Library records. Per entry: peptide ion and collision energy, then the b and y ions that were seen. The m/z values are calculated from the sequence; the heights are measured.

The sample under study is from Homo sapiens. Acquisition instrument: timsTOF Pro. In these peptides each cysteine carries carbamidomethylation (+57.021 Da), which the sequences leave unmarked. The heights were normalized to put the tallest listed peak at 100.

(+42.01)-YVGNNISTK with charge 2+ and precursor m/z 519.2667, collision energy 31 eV
248.160 86 y2
335.193 82 y3
362.171 69 b3
448.277 39 y4
562.320 69 y5
676.362 100 y6
733.384 65 y7

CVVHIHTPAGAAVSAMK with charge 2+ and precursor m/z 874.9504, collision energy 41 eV
436.222 65 y4
496.234 100 b4
606.328 80 y6
609.318 49 b5
746.377 53 b6
847.424 23 b7
902.476 64 y10
1003.524 65 y11
1015.514 41 b9
1140.583 28 y12
1390.726 38 y14

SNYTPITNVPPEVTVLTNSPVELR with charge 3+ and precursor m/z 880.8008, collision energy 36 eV
365.146 86 b3
466.193 55 b4
613.367 49 y5
676.330 100 b6
700.399 92 y6
777.378 27 b7
814.442 44 y7
825.957 69 y15^2
915.489 41 y8
990.489 33 b9
1028.573 62 y9
1088.105 66 y20^2
1138.628 20 y21^2
1228.690 64 y11
1412.706 41 b13

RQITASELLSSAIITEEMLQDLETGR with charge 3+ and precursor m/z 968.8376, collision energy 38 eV
333.188 79 y3
462.231 65 y4
570.336 47 b5
575.315 75 y5
685.886 54 b13^2
690.342 45 y6
711.332 59 y12^2
786.410 56 b7
818.400 100 y7
824.417 46 y14^2
899.495 36 b8
921.994 94 b17^2
931.484 41 y8
987.514 53 b18^2
1012.579 40 b9
1044.056 72 b19^2
1062.525 9 y9
1165.599 46 b21^2
1191.567 44 y10
1257.680 66 b12
1286.662 63 b23^2

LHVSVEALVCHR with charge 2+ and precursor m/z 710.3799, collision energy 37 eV
251.150 78 b2
437.251 100 b4
571.277 65 y4
755.398 76 y6
884.441 44 y7
1070.541 61 y9
1169.609 60 y10

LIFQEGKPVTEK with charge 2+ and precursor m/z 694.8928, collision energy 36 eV
573.324 56 y5
631.345 53 b5
758.441 100 y7
816.461 58 b7
887.483 60 y8
913.514 45 b8
1012.583 47 b9
1015.542 35 y9
1162.610 71 y10

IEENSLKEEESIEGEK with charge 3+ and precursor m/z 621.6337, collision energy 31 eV
243.134 31 b2
333.177 69 y3
372.177 53 b3
462.219 69 y4
536.761 53 b9^2
573.251 66 b5
575.304 93 y5
645.825 75 y11^2
662.336 51 y6
686.336 60 b6
701.341 48 b12^2
746.362 100 y13^2
791.378 73 y7
794.373 81 b14^2
810.884 63 y14^2
875.405 65 y15^2
920.421 45 y8
1049.463 21 y9
1177.558 61 y10
1290.642 16 y11